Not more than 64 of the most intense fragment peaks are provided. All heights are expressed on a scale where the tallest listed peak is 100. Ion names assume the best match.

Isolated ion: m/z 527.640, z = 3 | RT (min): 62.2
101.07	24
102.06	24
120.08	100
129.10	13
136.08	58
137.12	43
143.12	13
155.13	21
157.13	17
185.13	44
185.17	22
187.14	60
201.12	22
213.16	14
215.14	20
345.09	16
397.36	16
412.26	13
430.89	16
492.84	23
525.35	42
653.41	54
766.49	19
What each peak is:
- 155.13: y1 +K(+8)
- 412.26: y4 +TGV
- 525.35: y5 +I
- 653.41: y6 +Q
- 766.49: y7 +L
- 215.14: b2 +TL
- 137.12: y1-H2O
- 187.14: a2
- 101.07: immonium Q
- 102.06: immonium E
Peptide call: TLTDELAALQITGVK(+8)
Match confidence: 0.90
Elemental formula: C63[13C]6H121N15[15N]2O24 | Monoisotopic mass: 1579.8912 Da | Explained intensity: 46% | Bonds covered: 6 of 14 | From protein: Estradiol 17-beta-dehydrogenase 11 (HSD17B11, Q8NBQ5) | Observed mass: 1579.898 Da

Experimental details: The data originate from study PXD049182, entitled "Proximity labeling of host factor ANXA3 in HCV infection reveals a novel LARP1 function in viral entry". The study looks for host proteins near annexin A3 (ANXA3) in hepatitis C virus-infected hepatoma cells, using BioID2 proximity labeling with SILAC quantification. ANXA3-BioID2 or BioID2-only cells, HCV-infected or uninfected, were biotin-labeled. Conditions of this sample: organism: Homo sapiens; hepatitis C virus; strain: Huh7.5; material: cell lysate streptavidin pull-down; extract: biotinylated proteins, streptavidin enrichment, in-gel trypsin digest. The protein sample was treated with trypsin for digestion. Fragmentation was carried out by HCD, with Q Exactive as the instrument.